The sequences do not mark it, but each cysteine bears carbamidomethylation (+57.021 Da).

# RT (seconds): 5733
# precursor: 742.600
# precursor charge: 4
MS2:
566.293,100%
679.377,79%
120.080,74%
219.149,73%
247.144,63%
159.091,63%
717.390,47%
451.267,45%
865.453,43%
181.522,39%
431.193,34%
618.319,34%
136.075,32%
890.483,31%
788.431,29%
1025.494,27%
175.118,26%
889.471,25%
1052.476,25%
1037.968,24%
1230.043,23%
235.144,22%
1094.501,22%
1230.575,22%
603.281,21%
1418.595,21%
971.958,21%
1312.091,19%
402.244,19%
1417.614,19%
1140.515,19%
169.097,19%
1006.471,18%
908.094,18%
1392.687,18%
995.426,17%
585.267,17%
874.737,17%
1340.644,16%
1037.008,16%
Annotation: immonium F at 120.080; immonium Y at 136.075; immonium W at 159.091; y1 at 175.118; a2 at 219.149; b2 at 247.144; y3 at 451.267; y4 at 566.293; internal-PLNYD at 603.281; y5 at 679.377; y6 at 865.453; y20^3 at 874.737; b16^2 at 971.958; y7 at 1025.494; y8 at 1140.515; y19^2 at 1230.043; b11 at 1340.644; y10 at 1417.614
Suggested sequence: VFVYEEELHGHPLNYDCWIDYIR (firm)
Theoretical neutral mass: 2966.3698 Da
Bond coverage: 12 of 22
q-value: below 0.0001
Protein's organism: Toxoplasma gondii
Neutral mass: 2966.371 Da

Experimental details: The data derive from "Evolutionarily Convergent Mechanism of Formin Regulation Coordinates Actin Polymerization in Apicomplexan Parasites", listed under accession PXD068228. In terms of species, the sample is from Toxoplasma gondii ME49. The sample: strain: ME49; extract: in-gel tryptic digest. Digestion enzyme: trypsin. MS/MS acquired on Orbitrap Eclipse.